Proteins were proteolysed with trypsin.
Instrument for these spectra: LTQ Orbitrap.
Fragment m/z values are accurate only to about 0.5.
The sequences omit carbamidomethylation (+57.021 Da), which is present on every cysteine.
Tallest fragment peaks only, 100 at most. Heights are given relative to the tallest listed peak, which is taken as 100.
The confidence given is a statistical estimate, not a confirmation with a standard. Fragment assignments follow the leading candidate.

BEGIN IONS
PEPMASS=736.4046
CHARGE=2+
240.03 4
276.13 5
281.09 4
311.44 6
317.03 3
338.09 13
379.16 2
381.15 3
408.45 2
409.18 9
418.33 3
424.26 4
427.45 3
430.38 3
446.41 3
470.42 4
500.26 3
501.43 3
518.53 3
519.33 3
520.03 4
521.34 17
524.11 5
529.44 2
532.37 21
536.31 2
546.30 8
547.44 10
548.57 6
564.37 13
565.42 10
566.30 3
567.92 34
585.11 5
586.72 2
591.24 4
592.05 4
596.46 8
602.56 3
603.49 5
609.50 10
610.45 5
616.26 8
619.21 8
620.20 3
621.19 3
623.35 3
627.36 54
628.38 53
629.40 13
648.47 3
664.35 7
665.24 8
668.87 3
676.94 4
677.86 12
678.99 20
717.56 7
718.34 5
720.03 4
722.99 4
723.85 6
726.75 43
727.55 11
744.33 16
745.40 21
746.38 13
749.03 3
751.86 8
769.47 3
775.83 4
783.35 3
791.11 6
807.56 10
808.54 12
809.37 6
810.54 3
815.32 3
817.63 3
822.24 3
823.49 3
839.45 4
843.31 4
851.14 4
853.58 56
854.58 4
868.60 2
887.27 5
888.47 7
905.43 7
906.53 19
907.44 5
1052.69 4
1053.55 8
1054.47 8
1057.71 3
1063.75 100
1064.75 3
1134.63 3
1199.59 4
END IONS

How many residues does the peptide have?
Peptide length = 14 residues.

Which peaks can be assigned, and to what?
240.03 b3-H3PO4, 281.09 b2, 338.09 b3, 381.15 a4, 409.18 b4, 430.38 y4, 521.34 b6-H3PO4, 529.44 y5, 532.37 y10^2+, 567.92 y11^2+, 591.24 a6, 619.21 b6, 620.20 b6 isotope, 717.56 b8-H3PO4, 815.32 b8, 853.58 y8, 854.58 y8 isotope, 1057.71 b11-H3PO4, 1063.75 y10, 1064.75 y10 isotope

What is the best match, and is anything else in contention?
S[Phospho]LGAPIPVQVLAAR 99%

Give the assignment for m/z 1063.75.
The m/z 1063.75 peak is y10, meaning the last 10 residues (PIPVQVLAAR), charge 1+.

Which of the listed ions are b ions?
b2, b3, b4, b6 and b8.

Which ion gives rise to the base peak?
What appears at m/z 1063.75 is y10, namely the last 10 residues (PIPVQVLAAR), charge 1+.